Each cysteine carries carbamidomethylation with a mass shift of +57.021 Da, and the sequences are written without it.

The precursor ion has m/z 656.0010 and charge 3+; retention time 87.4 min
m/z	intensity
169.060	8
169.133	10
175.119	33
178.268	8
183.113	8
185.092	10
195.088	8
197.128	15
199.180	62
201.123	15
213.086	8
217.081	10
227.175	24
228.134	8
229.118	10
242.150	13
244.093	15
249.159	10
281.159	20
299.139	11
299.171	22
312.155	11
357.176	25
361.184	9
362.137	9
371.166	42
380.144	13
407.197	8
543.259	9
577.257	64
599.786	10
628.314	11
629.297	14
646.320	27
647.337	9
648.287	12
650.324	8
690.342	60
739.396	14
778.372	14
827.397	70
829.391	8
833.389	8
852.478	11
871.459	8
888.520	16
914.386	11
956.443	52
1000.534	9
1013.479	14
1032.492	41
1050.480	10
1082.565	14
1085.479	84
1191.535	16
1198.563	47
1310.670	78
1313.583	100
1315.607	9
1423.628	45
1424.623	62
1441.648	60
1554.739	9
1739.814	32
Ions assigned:
| m/z | ion |
|---|---|
| 175.119 | y_1 |
| 183.113 | int. IS-18 |
| 199.180 | a_2 |
| 201.123 | int. IS |
| 217.081 | int. SE |
| 227.175 | b_2 |
| 229.118 | int. DI |
| 242.150 | int. QI |
| 244.093 | int. QD |
| 299.171 | int. LGQ |
| 357.176 | int. IQD |
| 361.184 | y_3 |
| 577.257 | y_5 |
| 599.786 | y_10(2+) |
| 648.287 | y_11-18(2+) |
| 650.324 | prec-17(3+) |
| 690.342 | y_6 |
| 827.397 | y_7 |
| 833.389 | y_14-17(2+) |
| 956.443 | y_8 |
| 1085.479 | y_9 |
| 1198.563 | y_10 |
| 1313.583 | y_11 |
| 1423.628 | y_12-18 |
| 1424.623 | y_12-17 |
| 1441.648 | y_12 |
| 1554.739 | y_13 |
| 1739.814 | y_15 |
Candidate peptides:
  LLGQIQDIEEHISEADR, probability 99%
Calculated monoisotopic mass: 1964.9803 Da
Precursor error: +0.4 ppm
Cleavages seen: 12 of 16
From protein: Lon protease homolog, mitochondrial (g.29289, A0A1B6H1P4)
Protein positions: 217-233

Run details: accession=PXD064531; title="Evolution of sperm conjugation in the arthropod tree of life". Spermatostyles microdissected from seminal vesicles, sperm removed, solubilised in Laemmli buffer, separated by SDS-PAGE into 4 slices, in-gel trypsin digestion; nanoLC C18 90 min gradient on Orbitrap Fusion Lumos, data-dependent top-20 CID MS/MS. Sample details: organism: Cuerna striata; material: spermatostyles (pooled from several males); extract: SDS-PAGE gel slice, in-gel tryptic digest; fraction: gel slice 2. Proteins were digested with trypsin. Acquisition instrument: Orbitrap Fusion Lumos.